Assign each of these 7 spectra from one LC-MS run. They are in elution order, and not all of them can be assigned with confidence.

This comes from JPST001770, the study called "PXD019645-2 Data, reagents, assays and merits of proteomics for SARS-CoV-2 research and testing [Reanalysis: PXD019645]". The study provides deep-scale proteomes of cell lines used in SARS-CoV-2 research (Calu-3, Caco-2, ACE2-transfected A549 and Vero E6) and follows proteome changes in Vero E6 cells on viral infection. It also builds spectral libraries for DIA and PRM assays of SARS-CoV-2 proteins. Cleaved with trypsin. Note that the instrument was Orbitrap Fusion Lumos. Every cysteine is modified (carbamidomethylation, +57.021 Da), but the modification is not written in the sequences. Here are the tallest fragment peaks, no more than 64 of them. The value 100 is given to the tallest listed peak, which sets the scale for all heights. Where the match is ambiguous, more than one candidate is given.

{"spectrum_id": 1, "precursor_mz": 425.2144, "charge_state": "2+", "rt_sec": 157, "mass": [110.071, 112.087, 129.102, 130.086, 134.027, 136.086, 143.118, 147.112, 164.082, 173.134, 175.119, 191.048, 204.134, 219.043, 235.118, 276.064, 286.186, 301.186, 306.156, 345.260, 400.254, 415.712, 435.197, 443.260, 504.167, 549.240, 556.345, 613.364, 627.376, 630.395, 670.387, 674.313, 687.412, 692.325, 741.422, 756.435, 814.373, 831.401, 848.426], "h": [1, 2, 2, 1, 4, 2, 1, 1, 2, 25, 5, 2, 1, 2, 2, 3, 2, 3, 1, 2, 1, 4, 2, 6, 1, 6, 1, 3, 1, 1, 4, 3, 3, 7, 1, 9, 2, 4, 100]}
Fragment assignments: [(112.087, "Imm-R-NH3"), (129.102, "y1-H2O"), (130.086, "y1-NH3"), (147.112, "y1"), (301.186, "y3"), (435.197, "b3"), (549.240, "b4")]
Peptide call: RDYNGPK
Certainty: 0.60

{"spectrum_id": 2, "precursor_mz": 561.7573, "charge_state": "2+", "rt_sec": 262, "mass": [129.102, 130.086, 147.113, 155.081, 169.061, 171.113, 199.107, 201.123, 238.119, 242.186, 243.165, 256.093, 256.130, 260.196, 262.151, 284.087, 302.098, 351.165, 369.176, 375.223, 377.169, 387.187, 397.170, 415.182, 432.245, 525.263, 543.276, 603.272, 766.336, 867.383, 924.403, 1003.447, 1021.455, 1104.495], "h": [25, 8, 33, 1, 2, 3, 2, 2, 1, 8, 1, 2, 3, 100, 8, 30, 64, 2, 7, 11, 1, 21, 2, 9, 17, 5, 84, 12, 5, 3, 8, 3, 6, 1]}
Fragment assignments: [(171.113, "a2"), (199.107, "b2"), (238.119, "b3-H2O"), (256.130, "b3"), (262.151, "y2"), (603.272, "y5"), (766.336, "y6"), (867.383, "y7"), (924.403, "y8"), (1003.447, "y9-H2O"), (1021.455, "y9")]
Peptide call: TPGTYPEDSR
Certainty: 0.90
Modifications: none
Chemical formula: C47H71N13O19

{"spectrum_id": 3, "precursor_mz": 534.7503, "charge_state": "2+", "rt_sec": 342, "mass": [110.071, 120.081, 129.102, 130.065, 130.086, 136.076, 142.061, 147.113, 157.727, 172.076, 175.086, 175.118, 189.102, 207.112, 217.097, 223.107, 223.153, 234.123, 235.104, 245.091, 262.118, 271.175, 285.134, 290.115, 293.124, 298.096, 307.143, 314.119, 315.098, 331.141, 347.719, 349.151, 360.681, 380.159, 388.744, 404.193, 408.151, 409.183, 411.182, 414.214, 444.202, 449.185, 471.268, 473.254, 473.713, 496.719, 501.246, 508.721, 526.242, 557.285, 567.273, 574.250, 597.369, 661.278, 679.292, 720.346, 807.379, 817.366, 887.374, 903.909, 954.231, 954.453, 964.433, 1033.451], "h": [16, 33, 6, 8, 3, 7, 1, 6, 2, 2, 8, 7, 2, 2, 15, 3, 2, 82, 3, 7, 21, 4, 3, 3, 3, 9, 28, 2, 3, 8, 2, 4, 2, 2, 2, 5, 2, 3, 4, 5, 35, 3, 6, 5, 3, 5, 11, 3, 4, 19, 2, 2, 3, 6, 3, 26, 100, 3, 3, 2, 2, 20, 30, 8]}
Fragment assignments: [(110.071, "Imm-H"), (120.081, "Imm-F"), (129.102, "y1-H2O"), (130.086, "y1-NH3"), (136.076, "Imm-Y"), (147.113, "y1"), (234.123, "a2"), (245.091, "b2-NH3"), (262.118, "b2"), (290.115, "y2-NH3"), (298.096, "int HC"), (307.143, "y2"), (331.141, "b3-H2O"), (349.151, "b3"), (360.681, "y5++"), (404.193, "y6++"), (411.182, "int LHC"), (414.214, "int YLH"), (444.202, "y3"), (501.246, "int SYLH"), (557.285, "y4"), (720.346, "y5"), (807.379, "y6"), (954.453, "y7")]
Peptide call: NFSYLHCK
Certainty: 0.99
Modifications: only the fixed ones
Chemical formula: C48H69N13O13S

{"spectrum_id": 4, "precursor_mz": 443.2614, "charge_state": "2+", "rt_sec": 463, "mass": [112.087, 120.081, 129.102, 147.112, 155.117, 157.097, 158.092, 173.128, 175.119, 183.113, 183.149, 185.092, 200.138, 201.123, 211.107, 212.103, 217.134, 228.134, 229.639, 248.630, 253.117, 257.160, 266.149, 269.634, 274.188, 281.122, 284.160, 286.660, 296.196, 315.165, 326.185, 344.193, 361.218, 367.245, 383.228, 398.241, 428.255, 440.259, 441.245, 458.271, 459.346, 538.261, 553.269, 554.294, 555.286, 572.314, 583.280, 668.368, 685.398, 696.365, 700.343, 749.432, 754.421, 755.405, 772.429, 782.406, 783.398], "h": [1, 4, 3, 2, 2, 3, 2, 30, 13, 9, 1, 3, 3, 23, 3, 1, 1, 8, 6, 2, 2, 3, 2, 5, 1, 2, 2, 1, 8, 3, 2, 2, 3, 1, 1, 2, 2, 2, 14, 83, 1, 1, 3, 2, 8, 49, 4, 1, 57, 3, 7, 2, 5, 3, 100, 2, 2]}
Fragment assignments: [(112.087, "Imm-R-NH3"), (157.097, "int PS-CO"), (158.092, "y1-NH3"), (173.128, "a2"), (175.119, "y1"), (183.113, "b2-H2O"), (185.092, "int PS"), (200.138, "int LN-CO"), (201.123, "b2"), (212.103, "int NP"), (228.134, "int LN"), (229.639, "y4++"), (257.160, "y2-NH3"), (266.149, "int PSV-H2O"), (274.188, "y2"), (284.160, "int PSV"), (286.660, "y5++"), (296.196, "b3-H2O"), (315.165, "int SLN"), (344.193, "y3-NH3"), (361.218, "y3"), (440.259, "y4-H2O"), (441.245, "y4-NH3"), (458.271, "y4"), (555.286, "y5-NH3"), (572.314, "y5"), (668.368, "y6-NH3"), (685.398, "y6"), (754.421, "y7-H2O"), (755.405, "y7-NH3"), (772.429, "y7")]
Peptide call: ISLNPSVR
Certainty: 0.99
Modifications: none
Chemical formula: C38H68N12O12

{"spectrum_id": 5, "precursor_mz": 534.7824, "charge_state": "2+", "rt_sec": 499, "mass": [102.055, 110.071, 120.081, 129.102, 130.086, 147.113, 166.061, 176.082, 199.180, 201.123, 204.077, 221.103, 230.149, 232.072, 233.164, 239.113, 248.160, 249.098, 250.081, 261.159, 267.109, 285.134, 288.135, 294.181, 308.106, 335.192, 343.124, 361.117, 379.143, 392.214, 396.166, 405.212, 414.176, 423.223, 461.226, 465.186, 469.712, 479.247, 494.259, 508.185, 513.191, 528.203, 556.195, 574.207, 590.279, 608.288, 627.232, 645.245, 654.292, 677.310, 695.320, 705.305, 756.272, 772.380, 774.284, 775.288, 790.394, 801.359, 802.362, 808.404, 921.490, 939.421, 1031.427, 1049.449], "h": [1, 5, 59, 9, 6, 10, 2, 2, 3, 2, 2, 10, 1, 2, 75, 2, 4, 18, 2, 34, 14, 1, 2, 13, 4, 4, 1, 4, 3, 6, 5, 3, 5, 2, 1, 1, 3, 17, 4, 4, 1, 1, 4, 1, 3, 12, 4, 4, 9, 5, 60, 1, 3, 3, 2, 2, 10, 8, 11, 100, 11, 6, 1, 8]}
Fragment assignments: [(102.055, "Imm-E"), (120.081, "Imm-F"), (129.102, "y1-H2O"), (130.086, "y1-NH3"), (147.113, "y1"), (201.123, "int LS"), (230.149, "y2-H2O"), (233.164, "a2"), (248.160, "y2"), (261.159, "b2"), (335.192, "y3"), (392.214, "y4"), (479.247, "y5"), (590.279, "y6-H2O"), (608.288, "y6"), (677.310, "y7-H2O"), (695.320, "y7"), (790.394, "y8-H2O"), (808.404, "y8"), (921.490, "y9")]
Peptide call: FLLSESGSTK
Certainty: 0.99
Modifications: none
Chemical formula: C47H77N11O17

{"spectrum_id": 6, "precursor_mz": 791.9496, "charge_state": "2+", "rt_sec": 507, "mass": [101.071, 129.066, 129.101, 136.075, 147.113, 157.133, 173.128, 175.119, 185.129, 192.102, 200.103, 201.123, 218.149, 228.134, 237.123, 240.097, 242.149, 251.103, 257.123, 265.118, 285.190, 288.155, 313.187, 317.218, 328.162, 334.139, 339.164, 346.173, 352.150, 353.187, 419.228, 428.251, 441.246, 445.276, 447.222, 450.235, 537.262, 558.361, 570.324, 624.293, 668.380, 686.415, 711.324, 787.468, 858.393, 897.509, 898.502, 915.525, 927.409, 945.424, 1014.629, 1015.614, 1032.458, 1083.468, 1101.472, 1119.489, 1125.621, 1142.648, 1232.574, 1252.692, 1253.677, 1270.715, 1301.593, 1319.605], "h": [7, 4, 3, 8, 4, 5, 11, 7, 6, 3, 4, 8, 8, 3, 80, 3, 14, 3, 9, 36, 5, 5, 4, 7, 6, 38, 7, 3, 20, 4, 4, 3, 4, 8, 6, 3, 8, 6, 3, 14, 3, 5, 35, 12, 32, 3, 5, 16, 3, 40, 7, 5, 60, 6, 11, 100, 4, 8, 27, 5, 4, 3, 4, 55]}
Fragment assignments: [(101.071, "Imm-Q"), (129.101, "y1-H2O"), (147.113, "y1"), (157.133, "a2"), (185.129, "b2"), (201.123, "y2-NH3"), (218.149, "y2"), (242.149, "b3"), (285.190, "a4"), (313.187, "b4"), (317.218, "y3"), (428.251, "y4-NH3"), (441.246, "b5"), (445.276, "y4"), (558.361, "y5"), (686.415, "y6"), (787.468, "y7"), (897.509, "y8-H2O"), (898.502, "y8-NH3"), (915.525, "y8"), (1125.621, "y10-NH3"), (1142.648, "y10"), (1252.692, "y11-H2O"), (1253.677, "y11-NH3"), (1270.715, "y11")]
Peptide call: LAGAQQVQTQIQVAK
Certainty: 0.99
Modifications: none
Chemical formula: C68H119N21O22

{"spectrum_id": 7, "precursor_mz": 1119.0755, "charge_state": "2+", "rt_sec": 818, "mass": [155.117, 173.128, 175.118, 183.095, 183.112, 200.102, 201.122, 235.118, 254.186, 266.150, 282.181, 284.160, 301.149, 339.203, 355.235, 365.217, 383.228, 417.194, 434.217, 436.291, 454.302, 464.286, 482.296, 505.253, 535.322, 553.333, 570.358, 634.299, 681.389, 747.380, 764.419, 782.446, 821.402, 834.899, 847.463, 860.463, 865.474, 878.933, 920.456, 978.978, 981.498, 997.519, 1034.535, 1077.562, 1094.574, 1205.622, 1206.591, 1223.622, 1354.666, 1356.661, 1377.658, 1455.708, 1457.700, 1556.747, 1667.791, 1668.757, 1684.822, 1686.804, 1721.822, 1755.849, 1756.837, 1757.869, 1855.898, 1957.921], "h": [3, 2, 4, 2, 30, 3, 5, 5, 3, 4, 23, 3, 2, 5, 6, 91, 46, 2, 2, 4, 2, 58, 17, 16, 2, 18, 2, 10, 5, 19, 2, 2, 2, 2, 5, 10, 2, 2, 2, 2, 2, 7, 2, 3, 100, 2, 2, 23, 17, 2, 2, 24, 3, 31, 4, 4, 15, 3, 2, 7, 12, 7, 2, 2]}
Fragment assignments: no ion series assigned
Peptide call: not identified